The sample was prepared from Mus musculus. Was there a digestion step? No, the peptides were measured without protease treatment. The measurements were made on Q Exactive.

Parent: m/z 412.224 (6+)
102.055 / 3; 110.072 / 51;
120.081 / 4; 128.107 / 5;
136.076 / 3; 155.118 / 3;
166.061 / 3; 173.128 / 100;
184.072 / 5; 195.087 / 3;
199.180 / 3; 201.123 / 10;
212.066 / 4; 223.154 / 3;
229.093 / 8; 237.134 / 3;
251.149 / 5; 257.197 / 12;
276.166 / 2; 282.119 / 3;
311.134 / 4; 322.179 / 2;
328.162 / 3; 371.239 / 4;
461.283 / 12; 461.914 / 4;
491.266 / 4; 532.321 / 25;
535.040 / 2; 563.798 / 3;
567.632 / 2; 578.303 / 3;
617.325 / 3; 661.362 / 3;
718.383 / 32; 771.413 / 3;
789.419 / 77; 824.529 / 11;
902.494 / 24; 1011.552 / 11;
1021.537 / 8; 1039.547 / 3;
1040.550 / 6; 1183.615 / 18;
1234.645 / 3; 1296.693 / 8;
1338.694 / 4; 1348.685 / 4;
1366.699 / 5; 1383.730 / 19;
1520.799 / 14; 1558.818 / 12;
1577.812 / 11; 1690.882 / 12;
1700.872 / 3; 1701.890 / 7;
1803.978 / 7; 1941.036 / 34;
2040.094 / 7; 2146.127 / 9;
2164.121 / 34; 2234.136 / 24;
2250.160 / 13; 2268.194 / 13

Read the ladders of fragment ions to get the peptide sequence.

For the precursor at m/z 412.224 in charge state 6+, the neutral mass is 2467.300 Da.

Here is the y series, read from the C-terminus and starting from water plus a proton (19.018):
y2 276.166: +257.148 = possibly E + K, or R + T
y4 461.283: +185.117 = possibly G + K
y5 532.321: +71.038 = A
y6 661.362: +129.041 = E
y7 718.383: +57.021 = G
y8 789.419: +71.036 = A
y9 902.494: +113.075 = L/I
y(n) 1183.615: +281.121 = a stretch of undetermined residues
y(n) 1296.693: +113.078 = L/I
y(n) 1383.730: +87.037 = S
y(n) 1520.799: +137.069 = H
y(n) 1577.812: +57.013 = G
y(n) 1690.882: +113.070 = L/I
y(n) 1803.978: +113.096 = L/I
y(n) 1941.036: +137.058 = H
y(n) 2040.094: +99.058 = V
y(n) 2268.194: +228.100 = possibly D + L/I, or E + V, or M + P, or N + N
From the final y ion to the whole peptide (MH+): 200.11 = possibly L/I + S, or T + V

From these steps alone: {200.11}{228.100}VHLLGHSL{281.121}LAGEA{185.117}{257.148}. Read L as L or I.

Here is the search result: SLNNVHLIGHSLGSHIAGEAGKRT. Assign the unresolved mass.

SL weighs 200.116, for the gap of 200.11.
NN weighs 228.086, for the gap of 228.100.
GSH weighs 281.112, for the gap of 281.121.
GK weighs 185.116, for the gap of 185.117.
RT weighs 257.149, for the gap of 257.148.
Whole peptide: calculated 2467.304 Da, measured 2467.300.

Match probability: 0.99
Matched peaks: 102.055 [y1-H2O], 110.072 [H immonium], 173.128 [a2], 195.087 [internal GH], 201.123 [b2], 223.154 [internal HL-CO], 229.093 [internal NN], 237.134 [internal VH], 251.149 [internal HL], 276.166 [y2], 282.119 [internal GHS], 322.179 [y6-H2O^2], 328.162 [internal NNV], 461.283 [y4], 461.914 [y14^3], 532.321 [y5], 563.798 [y11^2], 578.303 [b11-NH3^2], 661.362 [y6], 718.383 [y7], 771.413 [y8-H2O], 789.419 [y8], 902.494 [y9], 1011.552 [y20-H2O^2], 1183.615 [y12], 1296.693 [y13], 1366.699 [y14-NH3], 1383.730 [y14], 1520.799 [y15], 1577.812 [y16], 1690.882 [y17], 1803.978 [y18], 1941.036 [y19], 2040.094 [y20], 2250.160 [y22-H2O], 2268.194 [y22]